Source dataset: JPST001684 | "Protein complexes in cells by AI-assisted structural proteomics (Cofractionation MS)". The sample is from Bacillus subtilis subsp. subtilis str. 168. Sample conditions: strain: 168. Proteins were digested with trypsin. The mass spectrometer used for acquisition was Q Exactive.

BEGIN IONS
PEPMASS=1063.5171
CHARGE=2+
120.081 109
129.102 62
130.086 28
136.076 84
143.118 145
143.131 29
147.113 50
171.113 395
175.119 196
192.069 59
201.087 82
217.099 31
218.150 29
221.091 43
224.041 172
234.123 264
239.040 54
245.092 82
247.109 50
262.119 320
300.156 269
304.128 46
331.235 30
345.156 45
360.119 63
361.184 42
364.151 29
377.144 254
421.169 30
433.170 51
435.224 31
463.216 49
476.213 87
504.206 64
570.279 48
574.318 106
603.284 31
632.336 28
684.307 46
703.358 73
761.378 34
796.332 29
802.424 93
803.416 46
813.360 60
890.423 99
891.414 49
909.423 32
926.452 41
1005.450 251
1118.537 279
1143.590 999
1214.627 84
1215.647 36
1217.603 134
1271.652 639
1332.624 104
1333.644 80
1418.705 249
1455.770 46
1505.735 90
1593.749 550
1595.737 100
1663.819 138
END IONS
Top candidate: VAEYGTSFGAPTE[+14.0157]VENELAK (prob. 0.85); or another sequence or form (prob. 0.15)
Elemental formula: C94H144N22O34
Precursor error: -0.9 ppm
Bonds covered: 14 of 19
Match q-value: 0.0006
Source protein: Glutamate-1-semialdehyde 2,1-aminomutase (hemL, P30949)
Location: 81-100
Protein's organism: Bacillus subtilis
Observed mass: 2125.020 Da
Order not shown by the fragments: V1-A2, G5-T6, P11-E13, N16-E17
Peak annotations: 147.113 [y1] | 218.150 [y2] | 331.235 [y3] | 574.318 [y5] | 703.358 [y6] | 802.424 [y7] | 1143.590 [y10] | 1214.627 [y11] | 1271.652 [y12] | 1418.705 [y13] | 1505.735 [y14] | 1663.819 [y16] | 171.113 [b2] | 300.156 [b3] | 463.216 [b4] | 129.102 [y1-H2O] | 130.086 [y1-NH3] | 603.284 [b6-H2O] | 143.118 [a2] | 435.224 [a4] | 201.087 [internal-AE] | 221.091 [internal-YG] | 364.151 [internal-AEY] | 421.169 [internal-AEYG] | 570.279 [internal-PTE[+14.0157]VE] | 120.081 [immonium F] | 136.076 [immonium Y]